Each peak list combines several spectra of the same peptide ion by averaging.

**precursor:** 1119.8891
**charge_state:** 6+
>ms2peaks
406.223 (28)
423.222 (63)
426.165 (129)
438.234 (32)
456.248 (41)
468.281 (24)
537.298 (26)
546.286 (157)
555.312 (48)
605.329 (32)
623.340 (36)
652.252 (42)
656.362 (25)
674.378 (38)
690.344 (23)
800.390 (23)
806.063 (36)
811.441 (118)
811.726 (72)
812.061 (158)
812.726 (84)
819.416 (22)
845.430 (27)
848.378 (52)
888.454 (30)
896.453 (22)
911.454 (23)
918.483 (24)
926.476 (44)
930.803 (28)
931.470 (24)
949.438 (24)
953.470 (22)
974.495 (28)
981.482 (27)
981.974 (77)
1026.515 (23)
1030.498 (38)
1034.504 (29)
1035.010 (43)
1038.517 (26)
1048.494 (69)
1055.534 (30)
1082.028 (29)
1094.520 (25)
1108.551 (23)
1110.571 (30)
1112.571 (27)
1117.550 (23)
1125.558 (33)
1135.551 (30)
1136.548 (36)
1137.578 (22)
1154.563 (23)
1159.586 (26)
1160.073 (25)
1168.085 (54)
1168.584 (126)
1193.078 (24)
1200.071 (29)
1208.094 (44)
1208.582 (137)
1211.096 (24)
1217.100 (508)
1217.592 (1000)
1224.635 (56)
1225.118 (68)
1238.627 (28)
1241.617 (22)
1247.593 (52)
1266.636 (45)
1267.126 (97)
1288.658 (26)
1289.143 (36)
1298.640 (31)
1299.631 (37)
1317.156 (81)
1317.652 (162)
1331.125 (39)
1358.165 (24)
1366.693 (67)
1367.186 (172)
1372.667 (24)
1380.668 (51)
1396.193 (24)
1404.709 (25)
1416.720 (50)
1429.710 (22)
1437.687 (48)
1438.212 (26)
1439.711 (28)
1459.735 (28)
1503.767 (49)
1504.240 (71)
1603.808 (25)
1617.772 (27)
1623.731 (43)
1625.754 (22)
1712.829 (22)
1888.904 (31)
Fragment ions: {"1217.592": "y22++", "1367.186": "y25++", "1317.652": "y24++", "812.061": "y22+++", "546.286": "y5", "1208.582": "y22-H2O++", "426.165": "b3", "811.441": "y7", "1267.126": "y23++", "981.974": "y17++", "1048.494": "b9", "423.222": "internal-PEPV", "848.378": "b7", "1380.668": "b26++", "1416.720": "y26++", "1503.767": "y28++", "926.476": "y8", "652.252": "b5", "1331.125": "b25++", "674.378": "y6", "1030.498": "b9-H2O", "1299.631": "y11", "623.340": "internal-PEPVTV", "1136.548": "b10 isotope", "1125.558": "y20++", "1888.904": "y16-NH3", "1135.551": "b10", "1082.028": "y19++", "406.223": "y7++", "1238.627": "y35+++", "1038.517": "y18++", "1603.808": "y30++", "1160.073": "y21-H2O++", "656.362": "y6-H2O", "1358.165": "y25-H2O++", "949.438": "b8", "1117.550": "b10-H2O", "953.470": "y16++"}
Sequence: DYFPEPVTVSWNSGALTSGVHTFPAVLQSSGLYSLSSVVTVPSSSLGTQTYIC[+57.0215]NVN[+0.9840]HKPSNTK
Probability: 80%
Next best: DYFPEPVTVSWNSGALTSGVHTFPAVLQSSGLYSLSSVVTVPSSSLGTQ[+0.9840]TYIC[+57.0215]NVNHKPSNTK [5%]
The site of the modification is ambiguous.

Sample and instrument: Fragment ions were generated by HCD.